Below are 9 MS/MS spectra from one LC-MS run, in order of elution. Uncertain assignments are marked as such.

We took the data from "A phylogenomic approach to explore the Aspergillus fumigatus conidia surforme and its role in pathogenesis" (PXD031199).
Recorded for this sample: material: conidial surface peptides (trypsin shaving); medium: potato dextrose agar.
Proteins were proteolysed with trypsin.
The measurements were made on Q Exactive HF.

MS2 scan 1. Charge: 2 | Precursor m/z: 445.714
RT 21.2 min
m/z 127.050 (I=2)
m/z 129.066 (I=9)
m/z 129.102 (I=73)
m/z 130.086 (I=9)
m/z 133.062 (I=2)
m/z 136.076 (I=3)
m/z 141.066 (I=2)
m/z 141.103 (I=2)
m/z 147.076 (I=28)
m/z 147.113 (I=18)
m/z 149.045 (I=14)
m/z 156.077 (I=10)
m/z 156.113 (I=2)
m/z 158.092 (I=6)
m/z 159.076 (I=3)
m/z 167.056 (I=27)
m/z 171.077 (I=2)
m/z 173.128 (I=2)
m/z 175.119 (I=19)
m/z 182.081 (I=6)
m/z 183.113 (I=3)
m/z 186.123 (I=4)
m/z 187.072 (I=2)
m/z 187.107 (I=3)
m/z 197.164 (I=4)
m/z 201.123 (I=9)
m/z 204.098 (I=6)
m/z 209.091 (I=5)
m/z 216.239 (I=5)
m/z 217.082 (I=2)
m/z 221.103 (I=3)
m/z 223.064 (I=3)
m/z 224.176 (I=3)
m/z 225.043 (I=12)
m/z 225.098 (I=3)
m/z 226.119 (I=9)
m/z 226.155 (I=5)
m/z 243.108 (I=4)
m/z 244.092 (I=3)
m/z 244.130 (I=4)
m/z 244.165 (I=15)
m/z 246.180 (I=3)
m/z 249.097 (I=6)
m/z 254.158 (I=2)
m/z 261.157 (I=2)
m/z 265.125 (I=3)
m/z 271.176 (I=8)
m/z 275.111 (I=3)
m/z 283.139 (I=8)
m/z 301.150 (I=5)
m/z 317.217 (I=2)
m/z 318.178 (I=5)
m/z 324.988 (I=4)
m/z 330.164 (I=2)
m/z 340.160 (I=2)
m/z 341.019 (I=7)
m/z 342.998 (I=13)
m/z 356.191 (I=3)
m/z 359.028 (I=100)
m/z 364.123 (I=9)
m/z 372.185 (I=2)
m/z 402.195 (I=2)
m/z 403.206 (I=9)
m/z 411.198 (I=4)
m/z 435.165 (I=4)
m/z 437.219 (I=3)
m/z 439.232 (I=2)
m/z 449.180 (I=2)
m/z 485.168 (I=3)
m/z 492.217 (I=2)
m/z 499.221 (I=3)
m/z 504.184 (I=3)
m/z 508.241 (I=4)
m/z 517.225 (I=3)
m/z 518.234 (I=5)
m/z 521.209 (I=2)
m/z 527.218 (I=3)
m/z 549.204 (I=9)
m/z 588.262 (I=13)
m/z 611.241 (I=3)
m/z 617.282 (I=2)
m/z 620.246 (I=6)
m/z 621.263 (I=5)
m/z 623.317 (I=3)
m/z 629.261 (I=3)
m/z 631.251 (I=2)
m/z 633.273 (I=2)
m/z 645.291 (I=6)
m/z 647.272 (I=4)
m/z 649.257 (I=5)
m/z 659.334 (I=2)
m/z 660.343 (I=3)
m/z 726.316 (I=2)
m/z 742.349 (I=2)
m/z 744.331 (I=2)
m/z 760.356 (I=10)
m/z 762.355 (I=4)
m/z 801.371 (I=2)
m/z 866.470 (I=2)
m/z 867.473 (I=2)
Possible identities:
- AGDKTDVGGA, moderate, 80%
- other, very weak, 20%
Assignments:
| m/z | ion |
|---|---|
| 129.07 | b2 |
| 147.08 | y2 |
| 204.10 | y3 |
| 244.09 | b3 |
| 372.19 | b4 |
| 588.26 | b6 |
| 762.36 | y8 |
| 801.37 | b9 |

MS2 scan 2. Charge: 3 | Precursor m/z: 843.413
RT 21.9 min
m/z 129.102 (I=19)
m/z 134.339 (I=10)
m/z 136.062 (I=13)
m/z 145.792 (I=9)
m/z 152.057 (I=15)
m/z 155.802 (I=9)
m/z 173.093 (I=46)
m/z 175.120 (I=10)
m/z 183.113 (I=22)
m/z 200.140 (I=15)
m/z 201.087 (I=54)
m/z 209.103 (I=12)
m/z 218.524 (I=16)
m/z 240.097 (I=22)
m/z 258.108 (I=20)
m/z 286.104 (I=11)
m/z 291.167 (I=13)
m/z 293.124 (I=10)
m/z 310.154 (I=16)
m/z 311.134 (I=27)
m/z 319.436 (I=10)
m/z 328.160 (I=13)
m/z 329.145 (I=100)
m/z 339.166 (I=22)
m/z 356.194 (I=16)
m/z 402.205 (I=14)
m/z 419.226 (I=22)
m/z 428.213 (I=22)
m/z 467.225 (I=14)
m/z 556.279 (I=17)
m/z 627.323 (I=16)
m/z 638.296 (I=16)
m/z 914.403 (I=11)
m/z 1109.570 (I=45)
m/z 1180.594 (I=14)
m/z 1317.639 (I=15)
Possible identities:
- AEQVQQAQQAEHAPKQEAHQGSK, strong, 90%
Specificity: one end was not made by the enzyme
Assignments:
| m/z | ion |
|---|---|
| 129.10 | y1-H2O |
| 173.09 | a2 |
| 201.09 | b2 |
| 209.10 | HA internal |
| 240.10 | EQ-H2O internal |
| 258.11 | EQ internal |
| 291.17 | y3 |
| 311.13 | b3-H2O |
| 328.16 | QQA internal |
| 329.15 | b3 |
| 356.19 | QVQ internal |
| 402.21 | y4-NH3 |
| 419.23 | y4 |
| 428.21 | b4 |
| 556.28 | b5 |
| 627.32 | y6 |
| 1109.57 | y10 |
| 1180.59 | y11 |

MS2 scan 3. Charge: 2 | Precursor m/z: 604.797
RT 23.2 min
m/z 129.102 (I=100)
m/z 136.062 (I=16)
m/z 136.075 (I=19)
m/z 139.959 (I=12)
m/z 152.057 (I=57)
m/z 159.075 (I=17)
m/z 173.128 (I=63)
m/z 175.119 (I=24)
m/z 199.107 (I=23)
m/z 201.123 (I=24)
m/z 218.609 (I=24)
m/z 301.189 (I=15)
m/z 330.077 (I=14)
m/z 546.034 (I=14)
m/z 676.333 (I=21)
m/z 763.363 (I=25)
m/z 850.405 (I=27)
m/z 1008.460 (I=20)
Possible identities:
- SLSASSAASGAGSR, strong, 90%
Assignments:
| m/z | ion |
|---|---|
| 173.13 | a2 |
| 175.12 | y1 |
| 201.12 | b2 |
| 676.33 | y8 |
| 763.36 | y9 |
| 850.41 | y10 |
| 1008.46 | y12 |

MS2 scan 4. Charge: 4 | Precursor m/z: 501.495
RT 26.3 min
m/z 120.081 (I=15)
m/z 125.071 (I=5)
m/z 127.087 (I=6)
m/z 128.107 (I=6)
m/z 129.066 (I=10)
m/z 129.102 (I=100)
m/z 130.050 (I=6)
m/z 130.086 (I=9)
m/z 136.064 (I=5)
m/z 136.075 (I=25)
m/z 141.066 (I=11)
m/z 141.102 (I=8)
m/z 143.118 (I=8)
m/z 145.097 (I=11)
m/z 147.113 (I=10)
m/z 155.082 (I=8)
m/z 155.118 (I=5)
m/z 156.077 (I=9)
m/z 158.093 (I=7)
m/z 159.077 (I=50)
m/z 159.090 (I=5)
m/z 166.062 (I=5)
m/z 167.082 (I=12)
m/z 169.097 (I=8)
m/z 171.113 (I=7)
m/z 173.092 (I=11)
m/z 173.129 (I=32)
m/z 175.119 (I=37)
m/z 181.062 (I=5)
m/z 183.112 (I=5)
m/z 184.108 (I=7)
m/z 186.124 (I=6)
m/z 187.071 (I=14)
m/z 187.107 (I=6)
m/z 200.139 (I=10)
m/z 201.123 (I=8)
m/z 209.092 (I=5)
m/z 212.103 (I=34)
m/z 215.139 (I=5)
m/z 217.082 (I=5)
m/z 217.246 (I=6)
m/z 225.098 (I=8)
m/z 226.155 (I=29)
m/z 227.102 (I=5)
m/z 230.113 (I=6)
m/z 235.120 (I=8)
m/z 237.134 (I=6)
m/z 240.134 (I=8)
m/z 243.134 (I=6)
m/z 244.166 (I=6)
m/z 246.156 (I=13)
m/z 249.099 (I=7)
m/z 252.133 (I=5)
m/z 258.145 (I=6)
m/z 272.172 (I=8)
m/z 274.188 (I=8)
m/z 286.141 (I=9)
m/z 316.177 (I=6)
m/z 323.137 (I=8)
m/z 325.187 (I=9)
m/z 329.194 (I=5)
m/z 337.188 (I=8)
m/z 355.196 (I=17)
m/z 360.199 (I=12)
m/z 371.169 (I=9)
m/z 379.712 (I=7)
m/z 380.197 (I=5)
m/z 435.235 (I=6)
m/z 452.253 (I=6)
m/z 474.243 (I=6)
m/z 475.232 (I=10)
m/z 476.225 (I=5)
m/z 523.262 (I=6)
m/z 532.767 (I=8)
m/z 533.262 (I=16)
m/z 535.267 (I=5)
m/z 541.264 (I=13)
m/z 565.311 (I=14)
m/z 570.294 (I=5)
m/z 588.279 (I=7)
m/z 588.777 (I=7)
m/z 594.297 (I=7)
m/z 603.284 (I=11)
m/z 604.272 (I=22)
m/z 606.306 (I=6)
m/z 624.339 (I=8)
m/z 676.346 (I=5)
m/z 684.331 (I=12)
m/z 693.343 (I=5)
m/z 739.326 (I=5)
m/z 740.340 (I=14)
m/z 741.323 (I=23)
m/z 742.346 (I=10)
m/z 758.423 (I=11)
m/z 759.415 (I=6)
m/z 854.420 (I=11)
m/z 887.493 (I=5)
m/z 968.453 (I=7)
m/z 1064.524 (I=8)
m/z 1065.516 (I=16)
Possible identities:
- DAPKEPATQPNLHEN(deam)NAR, moderate, 70%
- DAPKEPATQPNLHENN(deam)AR, very weak, 25%
Assignments for the leading candidate:
| m/z | ion |
|---|---|
| 158.09 | y1-NH3 |
| 159.08 | a2 |
| 175.12 | y1 |
| 187.07 | b2 |
| 246.16 | y2 |
| 325.19 | PNL internal |
| 337.19 | PKE-H2O internal |
| 355.20 | PKE internal |
| 360.20 | y3 |
| 371.17 | y6^2 |
| 380.20 | LHE internal |
| 452.25 | PKEP internal |
| 475.23 | y4 |
| 476.23 | y8-NH3^2 |
| 533.26 | y9^2 |
| 541.26 | b5 |
| 588.28 | y10-H2O^2 |
| 588.78 | y10-NH3^2 |
| 604.27 | y5 |
| 606.31 | y16^3 |
| 624.34 | PKEPAT internal |
| 741.32 | y6 |
| 854.42 | y7 |
| 968.45 | y8 |
| 1065.52 | y9 |

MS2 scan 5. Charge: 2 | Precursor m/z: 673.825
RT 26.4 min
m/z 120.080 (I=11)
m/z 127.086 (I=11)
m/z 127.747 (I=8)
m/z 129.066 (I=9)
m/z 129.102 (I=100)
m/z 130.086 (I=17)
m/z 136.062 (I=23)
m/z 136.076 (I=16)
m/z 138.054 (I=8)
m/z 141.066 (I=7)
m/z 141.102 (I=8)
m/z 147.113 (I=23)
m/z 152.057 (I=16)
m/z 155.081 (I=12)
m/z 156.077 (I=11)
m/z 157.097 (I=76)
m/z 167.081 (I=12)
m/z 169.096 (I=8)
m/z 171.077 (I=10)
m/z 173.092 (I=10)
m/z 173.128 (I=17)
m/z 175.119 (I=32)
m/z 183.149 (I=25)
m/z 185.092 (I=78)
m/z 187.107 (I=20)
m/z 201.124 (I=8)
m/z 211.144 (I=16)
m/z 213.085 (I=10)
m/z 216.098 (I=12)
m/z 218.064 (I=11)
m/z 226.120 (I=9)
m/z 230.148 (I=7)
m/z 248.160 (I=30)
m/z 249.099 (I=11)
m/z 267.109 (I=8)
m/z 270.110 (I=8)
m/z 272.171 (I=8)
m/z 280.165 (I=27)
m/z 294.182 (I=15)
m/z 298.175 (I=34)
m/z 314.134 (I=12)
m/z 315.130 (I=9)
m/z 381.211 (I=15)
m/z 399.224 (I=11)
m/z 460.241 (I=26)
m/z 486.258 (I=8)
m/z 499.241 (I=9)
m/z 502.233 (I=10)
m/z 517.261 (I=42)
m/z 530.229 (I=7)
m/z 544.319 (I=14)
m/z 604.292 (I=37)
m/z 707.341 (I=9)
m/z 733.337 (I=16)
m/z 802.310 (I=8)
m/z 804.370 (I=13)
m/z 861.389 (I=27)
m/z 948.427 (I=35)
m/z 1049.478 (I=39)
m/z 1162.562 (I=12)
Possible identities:
- SPLTSGAESGPDTK, very strong, 99%
Specificity: one end was not made by the enzyme
Assignments:
| m/z | ion |
|---|---|
| 127.09 | GP-CO internal |
| 129.07 | GA internal |
| 129.10 | y1-H2O |
| 130.09 | y1-NH3 |
| 147.11 | y1 |
| 155.08 | GP internal |
| 157.10 | a2 |
| 167.08 | b2-H2O |
| 183.15 | PL-CO internal |
| 185.09 | b2 |
| 211.14 | PL internal |
| 213.09 | PD internal |
| 216.10 | SGA internal |
| 230.15 | y2-H2O |
| 248.16 | y2 |
| 270.11 | GPD internal |
| 280.17 | b3-H2O |
| 298.18 | b3 |
| 314.13 | PDT internal |
| 381.21 | b4-H2O |
| 399.22 | b4 |
| 460.24 | y4 |
| 486.26 | b5 |
| 517.26 | y5 |
| 604.29 | y6 |
| 733.34 | y7 |
| 804.37 | y8 |
| 861.39 | y9 |
| 948.43 | y10 |
| 1049.48 | y11 |
| 1162.56 | y12 |

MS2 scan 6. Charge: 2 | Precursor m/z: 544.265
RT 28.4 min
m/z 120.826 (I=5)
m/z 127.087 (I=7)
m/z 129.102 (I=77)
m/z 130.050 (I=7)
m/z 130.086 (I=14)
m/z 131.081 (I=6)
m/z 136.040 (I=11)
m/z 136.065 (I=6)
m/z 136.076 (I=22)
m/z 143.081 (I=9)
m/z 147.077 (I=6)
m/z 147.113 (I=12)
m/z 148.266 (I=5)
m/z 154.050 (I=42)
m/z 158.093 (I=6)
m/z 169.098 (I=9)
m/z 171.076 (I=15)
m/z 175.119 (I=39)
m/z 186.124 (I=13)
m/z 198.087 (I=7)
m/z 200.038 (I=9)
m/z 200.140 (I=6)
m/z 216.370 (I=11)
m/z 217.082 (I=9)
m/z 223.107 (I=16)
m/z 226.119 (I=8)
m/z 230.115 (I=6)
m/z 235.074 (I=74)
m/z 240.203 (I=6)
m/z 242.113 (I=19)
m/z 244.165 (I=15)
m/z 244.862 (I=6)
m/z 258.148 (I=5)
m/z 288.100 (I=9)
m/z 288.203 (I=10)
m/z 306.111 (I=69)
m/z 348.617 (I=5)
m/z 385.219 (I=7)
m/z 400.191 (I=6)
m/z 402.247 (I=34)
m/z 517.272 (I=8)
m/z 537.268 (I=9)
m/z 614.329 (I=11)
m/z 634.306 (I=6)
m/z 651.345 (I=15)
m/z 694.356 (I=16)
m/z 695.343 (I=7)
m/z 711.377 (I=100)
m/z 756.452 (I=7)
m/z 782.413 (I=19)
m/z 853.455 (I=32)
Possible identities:
- SM(ox)AAPPDNLR, very strong, 99%
Specificity: one end was not made by the enzyme
Assignments:
| m/z | ion |
|---|---|
| 143.08 | AA internal |
| 158.09 | y1-NH3 |
| 169.10 | AP internal |
| 171.08 | b2-CH4SO |
| 175.12 | y1 |
| 235.07 | b2 |
| 242.11 | b3-CH4SO |
| 288.10 | b3-H2O |
| 288.20 | y2 |
| 306.11 | b3 |
| 385.22 | y3-NH3 |
| 402.25 | y3 |
| 517.27 | y4 |
| 537.27 | PPDNL internal |
| 614.33 | y5 |
| 694.36 | y6-NH3 |
| 711.38 | y6 |
| 782.41 | y7 |
| 853.46 | y8 |

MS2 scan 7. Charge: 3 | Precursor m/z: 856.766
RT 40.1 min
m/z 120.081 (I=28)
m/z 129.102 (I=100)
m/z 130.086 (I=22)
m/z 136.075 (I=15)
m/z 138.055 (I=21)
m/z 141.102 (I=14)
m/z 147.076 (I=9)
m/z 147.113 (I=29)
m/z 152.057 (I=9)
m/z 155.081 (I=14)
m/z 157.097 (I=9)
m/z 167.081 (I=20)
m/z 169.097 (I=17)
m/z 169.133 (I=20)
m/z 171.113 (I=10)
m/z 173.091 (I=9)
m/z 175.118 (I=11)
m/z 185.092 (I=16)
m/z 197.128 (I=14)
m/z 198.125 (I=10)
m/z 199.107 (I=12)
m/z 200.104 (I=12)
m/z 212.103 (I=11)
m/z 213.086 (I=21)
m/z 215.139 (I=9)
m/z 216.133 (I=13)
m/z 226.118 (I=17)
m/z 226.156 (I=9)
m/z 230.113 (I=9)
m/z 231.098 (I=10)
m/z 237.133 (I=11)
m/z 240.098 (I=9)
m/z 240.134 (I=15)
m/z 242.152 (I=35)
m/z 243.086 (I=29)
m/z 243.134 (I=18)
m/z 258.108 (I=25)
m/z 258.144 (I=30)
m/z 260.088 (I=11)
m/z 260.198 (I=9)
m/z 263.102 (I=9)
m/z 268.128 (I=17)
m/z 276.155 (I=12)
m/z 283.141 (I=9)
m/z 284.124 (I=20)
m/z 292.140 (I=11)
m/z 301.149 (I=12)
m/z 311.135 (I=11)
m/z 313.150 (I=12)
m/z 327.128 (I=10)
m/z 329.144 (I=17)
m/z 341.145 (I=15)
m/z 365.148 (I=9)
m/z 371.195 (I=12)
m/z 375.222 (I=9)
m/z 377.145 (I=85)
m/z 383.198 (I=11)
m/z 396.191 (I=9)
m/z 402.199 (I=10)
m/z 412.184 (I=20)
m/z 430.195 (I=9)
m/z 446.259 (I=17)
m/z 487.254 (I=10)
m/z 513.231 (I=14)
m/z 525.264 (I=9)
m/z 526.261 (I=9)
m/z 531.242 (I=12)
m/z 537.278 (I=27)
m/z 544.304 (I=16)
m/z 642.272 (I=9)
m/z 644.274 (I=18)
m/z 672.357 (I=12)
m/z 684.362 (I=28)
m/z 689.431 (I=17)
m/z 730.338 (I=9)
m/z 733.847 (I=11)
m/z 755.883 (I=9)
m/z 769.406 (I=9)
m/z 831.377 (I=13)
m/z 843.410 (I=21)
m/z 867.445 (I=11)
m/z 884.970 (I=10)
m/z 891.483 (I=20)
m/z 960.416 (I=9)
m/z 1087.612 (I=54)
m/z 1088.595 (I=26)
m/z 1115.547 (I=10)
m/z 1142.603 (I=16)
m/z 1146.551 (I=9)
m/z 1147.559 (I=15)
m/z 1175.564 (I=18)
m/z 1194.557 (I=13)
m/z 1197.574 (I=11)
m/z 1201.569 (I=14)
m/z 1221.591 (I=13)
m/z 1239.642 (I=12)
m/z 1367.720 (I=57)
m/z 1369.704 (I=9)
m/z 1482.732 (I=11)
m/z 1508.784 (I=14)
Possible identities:
- GAIETAQEASKDPQSNLRPEAVEK, strong, 90%
Specificity: one end was not made by the enzyme
Assignments:
| m/z | ion |
|---|---|
| 129.10 | y1-H2O |
| 130.09 | y1-NH3 |
| 147.11 | y1 |
| 242.15 | b3 |
| 258.14 | y2-H2O |
| 276.16 | y2 |
| 371.20 | b4 |
| 375.22 | y3 |
| 446.26 | y4 |
| 525.26 | b6-H2O |
| 672.36 | y6 |
| 684.36 | y12^2 |
| 884.97 | y16^2 |
| 1142.60 | y10 |
| 1201.57 | b12 |
| 1367.72 | y12 |
| 1482.73 | y13 |

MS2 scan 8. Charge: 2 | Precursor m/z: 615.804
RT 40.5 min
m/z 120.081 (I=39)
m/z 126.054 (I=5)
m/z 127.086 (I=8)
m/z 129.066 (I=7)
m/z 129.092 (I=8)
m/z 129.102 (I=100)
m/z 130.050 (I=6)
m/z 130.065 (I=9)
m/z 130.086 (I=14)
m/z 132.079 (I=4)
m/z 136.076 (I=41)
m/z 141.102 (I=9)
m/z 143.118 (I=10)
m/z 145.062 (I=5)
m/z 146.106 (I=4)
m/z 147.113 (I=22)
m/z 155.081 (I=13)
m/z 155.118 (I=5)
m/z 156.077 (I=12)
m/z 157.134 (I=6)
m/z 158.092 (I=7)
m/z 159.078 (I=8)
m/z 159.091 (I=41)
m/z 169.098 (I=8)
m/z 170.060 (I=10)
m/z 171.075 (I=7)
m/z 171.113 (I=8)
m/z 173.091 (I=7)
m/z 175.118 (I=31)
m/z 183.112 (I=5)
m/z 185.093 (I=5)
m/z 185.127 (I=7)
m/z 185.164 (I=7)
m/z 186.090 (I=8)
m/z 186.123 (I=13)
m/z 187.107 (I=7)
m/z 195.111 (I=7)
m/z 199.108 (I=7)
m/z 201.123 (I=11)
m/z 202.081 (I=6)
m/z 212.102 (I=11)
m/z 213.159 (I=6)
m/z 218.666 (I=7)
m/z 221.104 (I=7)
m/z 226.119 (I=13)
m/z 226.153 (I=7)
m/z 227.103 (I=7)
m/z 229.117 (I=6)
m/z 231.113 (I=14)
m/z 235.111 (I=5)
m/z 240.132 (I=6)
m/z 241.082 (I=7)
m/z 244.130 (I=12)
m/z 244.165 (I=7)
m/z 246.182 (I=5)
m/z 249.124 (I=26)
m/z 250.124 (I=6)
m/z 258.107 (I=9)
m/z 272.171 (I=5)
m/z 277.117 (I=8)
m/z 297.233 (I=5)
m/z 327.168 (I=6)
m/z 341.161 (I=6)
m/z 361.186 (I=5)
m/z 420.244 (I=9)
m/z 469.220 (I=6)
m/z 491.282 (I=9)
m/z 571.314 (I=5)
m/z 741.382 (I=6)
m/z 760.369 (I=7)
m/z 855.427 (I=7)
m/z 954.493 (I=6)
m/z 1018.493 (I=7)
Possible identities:
- EFVNSYASSVK, strong, 95%
Specificity: one end was not made by the enzyme
Assignments:
| m/z | ion |
|---|---|
| 120.08 | F immonium |
| 129.10 | y1-H2O |
| 130.09 | y1-NH3 |
| 136.08 | Y immonium |
| 147.11 | y1 |
| 246.18 | y2 |
| 249.12 | a2 |
| 277.12 | b2 |
| 361.19 | FVN internal |
| 420.24 | y4 |
| 491.28 | y5 |
| 741.38 | y7 |
| 855.43 | y8 |
| 954.49 | y9 |

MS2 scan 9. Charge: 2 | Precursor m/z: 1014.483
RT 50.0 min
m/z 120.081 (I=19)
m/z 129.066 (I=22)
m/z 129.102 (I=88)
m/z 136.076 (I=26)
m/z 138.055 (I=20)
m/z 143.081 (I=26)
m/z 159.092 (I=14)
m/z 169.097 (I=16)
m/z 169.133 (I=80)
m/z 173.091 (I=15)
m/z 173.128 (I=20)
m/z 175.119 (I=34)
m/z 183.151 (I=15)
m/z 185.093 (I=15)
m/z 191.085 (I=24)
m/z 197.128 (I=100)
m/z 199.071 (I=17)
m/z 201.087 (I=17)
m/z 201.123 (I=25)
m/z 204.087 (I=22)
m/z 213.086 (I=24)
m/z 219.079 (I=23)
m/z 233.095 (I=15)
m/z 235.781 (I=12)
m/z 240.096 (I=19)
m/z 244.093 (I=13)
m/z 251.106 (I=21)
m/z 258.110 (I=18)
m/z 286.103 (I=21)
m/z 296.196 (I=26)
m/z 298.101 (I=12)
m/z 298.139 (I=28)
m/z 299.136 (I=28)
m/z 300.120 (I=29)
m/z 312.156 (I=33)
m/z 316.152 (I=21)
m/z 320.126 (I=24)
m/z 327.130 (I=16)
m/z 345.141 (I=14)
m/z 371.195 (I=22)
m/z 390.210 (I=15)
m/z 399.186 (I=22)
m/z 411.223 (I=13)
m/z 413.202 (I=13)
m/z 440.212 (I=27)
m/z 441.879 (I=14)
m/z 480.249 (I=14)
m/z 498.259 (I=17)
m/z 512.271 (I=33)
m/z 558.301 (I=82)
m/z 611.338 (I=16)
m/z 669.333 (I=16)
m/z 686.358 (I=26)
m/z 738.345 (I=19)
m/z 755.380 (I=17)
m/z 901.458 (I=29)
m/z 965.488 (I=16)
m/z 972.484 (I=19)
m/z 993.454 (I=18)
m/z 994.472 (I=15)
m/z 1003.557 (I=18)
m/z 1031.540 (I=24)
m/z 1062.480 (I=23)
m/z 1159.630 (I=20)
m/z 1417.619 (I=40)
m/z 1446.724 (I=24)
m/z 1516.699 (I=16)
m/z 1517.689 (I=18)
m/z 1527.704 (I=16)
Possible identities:
- ISDPVVSYRETVGAESSMT, strong, 85%
- other, very weak, 15%
Specificity: one end was not made by the enzyme
Assignments:
| m/z | ion |
|---|---|
| 136.08 | Y immonium |
| 173.13 | a2 |
| 201.12 | b2 |
| 233.10 | y2-H2O |
| 251.11 | y2 |
| 298.14 | b3-H2O |
| 316.15 | b3 |
| 320.13 | y3-H2O |
| 413.20 | b4 |
| 512.27 | b5 |
| 611.34 | b6 |
| 1417.62 | y13 |
| 1516.70 | y14 |